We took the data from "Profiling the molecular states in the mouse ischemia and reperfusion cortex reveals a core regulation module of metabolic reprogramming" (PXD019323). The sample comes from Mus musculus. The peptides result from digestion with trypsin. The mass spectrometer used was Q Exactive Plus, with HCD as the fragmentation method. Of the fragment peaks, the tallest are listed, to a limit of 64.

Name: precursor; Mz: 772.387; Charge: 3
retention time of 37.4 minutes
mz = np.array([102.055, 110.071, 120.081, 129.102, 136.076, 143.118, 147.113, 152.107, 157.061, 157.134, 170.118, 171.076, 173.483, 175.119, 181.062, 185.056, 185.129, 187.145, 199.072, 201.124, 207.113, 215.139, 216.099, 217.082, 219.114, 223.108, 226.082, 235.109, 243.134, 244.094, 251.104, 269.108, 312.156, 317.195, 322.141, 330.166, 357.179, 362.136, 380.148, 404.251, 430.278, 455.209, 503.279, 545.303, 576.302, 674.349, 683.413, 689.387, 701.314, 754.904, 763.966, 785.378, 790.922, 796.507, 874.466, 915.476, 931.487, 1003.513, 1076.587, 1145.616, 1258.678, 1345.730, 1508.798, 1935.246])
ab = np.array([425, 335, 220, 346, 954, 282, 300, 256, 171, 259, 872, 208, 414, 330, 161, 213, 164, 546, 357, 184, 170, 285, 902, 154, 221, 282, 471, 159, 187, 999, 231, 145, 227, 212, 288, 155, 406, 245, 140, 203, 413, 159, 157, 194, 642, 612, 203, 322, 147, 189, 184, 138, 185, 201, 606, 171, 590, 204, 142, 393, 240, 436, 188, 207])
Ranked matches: {"NELESYAYSLK(+86.04)NQIGDKEK": "very likely"}
Mods: hydroxyisobutyrylation on K11; Matched intensity: 45%; Bond coverage: 11 of 18; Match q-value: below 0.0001; Species: Mus musculus; Neutral mass: 2314.139 Da; Order not fixed by the main ion series: N1-E2, S5-A7, S9-L10, N12-Q13, G15-D16, K17-E18
Peak identities:
b2 244.094
immonium Y 136.076
a2 216.099
y5 576.302
y8 931.487
b2-H2O 226.082
y11 1345.730
immonium E 102.055
b3 357.179
y9 1145.616
y1-H2O 129.102
y6 689.387
y1 147.113
SYA internal 322.141
ESY-H2O internal 362.136
LES-H2O internal 312.156
y3 404.251
y12^2 754.904
y12 1508.798
y15^2 915.476
LES internal 330.166
ESY internal 380.148